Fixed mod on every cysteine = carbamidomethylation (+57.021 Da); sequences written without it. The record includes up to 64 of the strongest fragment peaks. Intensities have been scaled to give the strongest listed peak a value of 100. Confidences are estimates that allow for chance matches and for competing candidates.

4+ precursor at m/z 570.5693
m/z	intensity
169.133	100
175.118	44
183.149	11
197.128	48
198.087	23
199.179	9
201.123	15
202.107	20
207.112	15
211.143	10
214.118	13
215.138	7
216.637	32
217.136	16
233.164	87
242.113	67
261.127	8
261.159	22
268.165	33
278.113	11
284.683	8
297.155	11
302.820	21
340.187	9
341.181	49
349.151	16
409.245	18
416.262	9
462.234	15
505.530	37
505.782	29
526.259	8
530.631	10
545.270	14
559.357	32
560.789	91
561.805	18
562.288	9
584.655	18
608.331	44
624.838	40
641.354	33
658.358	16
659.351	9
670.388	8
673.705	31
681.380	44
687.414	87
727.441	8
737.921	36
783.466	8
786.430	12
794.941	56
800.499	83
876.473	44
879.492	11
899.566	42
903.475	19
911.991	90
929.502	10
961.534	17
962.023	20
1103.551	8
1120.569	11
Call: LFPVAYNLIKPFLSEDTRR
Assignment confidence: 0.99
Lower-ranked matches: -
Chemical formula: C107H167N27O28
Monoisotopic mass: 2278.2474 Da
Mass error: +0.3 ppm
Intensity explained: 62%
Bond coverage: 11 of 18
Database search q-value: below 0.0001
Protein match: SEC14-like protein 2 (Sec14l2, Q99J08)
Residues: 197-215
Species: Mus musculus
Observed mass: 2278.248 Da
Residues whose order the peaks leave open: L1-F2, P11-D16, T17-R18
Assigned peaks: 169.13 (int. PV-CO); 175.12 (y1); 197.13 (int. PV); 201.12 (int. LS); 216.64 (y3^2+); 233.16 (a2); 261.16 (b2); 268.17 (int. PVA); 278.11 (int. YN); 349.15 (int. AYN); 462.23 (int. AYNL); 505.53 (y17^4+); 505.78 (y17^4+ M+1); 545.27 (int. PVAYN); 560.79 (y9^2+); 584.66 (y14^3+); 608.33 (y15^3+); 624.84 (y10^2+); 641.35 (y16^3+); 658.36 (int. PVAYNL); 673.71 (y17^3+); 681.38 (y11^2+); 737.92 (y12^2+); 786.43 (y13-NH3^2+); 794.94 (y13^2+); 876.47 (y14^2+); 903.48 (y15-NH3^2+); 911.99 (y15^2+); 961.53 (y16^2+); 1103.55 (y9-NH3); 1120.57 (y9)

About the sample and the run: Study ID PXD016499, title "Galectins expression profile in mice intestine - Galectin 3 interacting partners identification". Sample origin: Mus musculus. Recorded for this sample: strain: C57BL/6; material: jejunum enterocytes. Digestion of the proteins employed trypsin. These are HCD spectra.